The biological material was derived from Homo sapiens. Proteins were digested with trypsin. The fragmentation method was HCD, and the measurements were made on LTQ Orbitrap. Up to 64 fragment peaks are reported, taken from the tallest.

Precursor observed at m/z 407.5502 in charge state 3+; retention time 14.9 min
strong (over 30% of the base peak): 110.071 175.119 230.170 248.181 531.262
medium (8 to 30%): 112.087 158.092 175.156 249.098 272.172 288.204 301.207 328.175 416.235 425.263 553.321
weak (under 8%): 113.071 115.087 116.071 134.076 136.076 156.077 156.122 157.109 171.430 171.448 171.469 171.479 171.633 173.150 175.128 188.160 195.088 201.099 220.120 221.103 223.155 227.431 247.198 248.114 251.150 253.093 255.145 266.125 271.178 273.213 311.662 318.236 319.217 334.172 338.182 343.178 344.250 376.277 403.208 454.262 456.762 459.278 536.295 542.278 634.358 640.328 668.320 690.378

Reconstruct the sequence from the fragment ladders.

Neutral precursor mass: 1219.629 Da, from m/z 407.5502 at charge 3+.

Here is the y series, read from the C-terminus and starting from water plus a proton (19.018):
y1 175.119: +156.101 = R
y2 288.204: +113.085 = L/I
y3 425.263: +137.059 = H
y4 553.321: +128.058 = Q
y5 690.378: +137.057 = H
MH+ - last y ion: 530.26 = a gap that could be D + W, after taking off the terminal +229.16

Start at 1.007 (a proton) and follow the b series from the N-terminus:
b1 301.207: +300.200 = A with the terminal +229.16
b2 416.235: +115.028 = possibly D
b3 531.262: +115.027 = D
b4 668.320: +137.058 = H

These singly charged ions give only part of the sequence: [TMT6plex]-A{115.028}DHQHLR. Each L may be isoleucine.

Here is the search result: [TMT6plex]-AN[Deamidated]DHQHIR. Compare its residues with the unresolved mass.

115.028 = N[Deamidated] (calculated 115.027)
Calculated mass 1219.626 Da; observed 1219.629 Da.

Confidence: 99%
Annotated peaks:
imm(H)	110.071
y1+	175.119
b3+	531.262
intact tag	230.170
b2+	416.235
y3+	425.263
y1-NH3+	158.092
imm(R-NH3)	112.087
y4+	553.321
b1+	301.207
y2+	288.204
int HI-CO	223.155
y4-NH3+	536.295
int HI	251.150
a1+	273.213
int DH	253.093
b4+	668.320
y6++	403.208
int HQ	266.125
y2-NH3+	271.178
y5+	690.378
y1-H2O+	157.109
a4+	640.328